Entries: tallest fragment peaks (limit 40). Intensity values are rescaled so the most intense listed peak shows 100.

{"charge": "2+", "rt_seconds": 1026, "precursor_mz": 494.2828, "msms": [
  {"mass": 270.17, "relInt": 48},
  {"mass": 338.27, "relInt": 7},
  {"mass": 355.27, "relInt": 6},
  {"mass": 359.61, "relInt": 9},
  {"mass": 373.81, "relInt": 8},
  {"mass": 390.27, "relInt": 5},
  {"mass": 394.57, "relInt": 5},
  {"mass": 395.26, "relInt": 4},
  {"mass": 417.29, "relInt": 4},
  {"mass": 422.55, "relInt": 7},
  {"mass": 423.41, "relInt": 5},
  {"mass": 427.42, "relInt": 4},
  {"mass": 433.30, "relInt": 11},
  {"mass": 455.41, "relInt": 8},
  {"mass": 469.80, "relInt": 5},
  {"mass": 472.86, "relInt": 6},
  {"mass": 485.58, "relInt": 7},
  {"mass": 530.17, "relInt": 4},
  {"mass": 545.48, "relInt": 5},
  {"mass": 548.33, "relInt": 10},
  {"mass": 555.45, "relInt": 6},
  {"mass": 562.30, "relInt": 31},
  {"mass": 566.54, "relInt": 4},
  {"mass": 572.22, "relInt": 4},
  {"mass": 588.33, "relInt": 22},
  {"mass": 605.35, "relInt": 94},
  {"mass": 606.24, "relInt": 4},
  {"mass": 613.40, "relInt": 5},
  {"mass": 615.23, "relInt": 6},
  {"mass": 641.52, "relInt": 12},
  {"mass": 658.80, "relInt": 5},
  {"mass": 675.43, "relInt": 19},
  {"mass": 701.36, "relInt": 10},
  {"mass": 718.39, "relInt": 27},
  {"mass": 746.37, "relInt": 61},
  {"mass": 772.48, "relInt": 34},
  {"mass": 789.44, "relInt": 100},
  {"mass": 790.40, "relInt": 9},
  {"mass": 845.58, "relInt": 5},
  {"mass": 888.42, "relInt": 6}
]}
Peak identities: 270.17 -> b3 | 359.61 -> y6^2 | 395.26 -> y7^2 | 433.30 -> y3 | 548.33 -> y4 | 555.45 -> b6 | 588.33 -> y5-NH3 | 605.35 -> y5 | 606.24 -> y5 iso1 | 701.36 -> y6-NH3 | 718.39 -> y6 | 789.44 -> y7 | 790.40 -> y7 iso1 | 888.42 -> y8
First choice: VVAIGDK[+43.0058]SR (leaning, 80%) or anything else (doubtful, 20%)

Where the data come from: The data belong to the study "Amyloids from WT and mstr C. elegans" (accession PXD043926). Sampled organism(s): Caenorhabditis elegans. Proteolytic enzyme: trypsin. Acquired on Orbitrap Fusion Lumos with HCD. Fragment masses are of low resolution, good to about 0.5 m/z.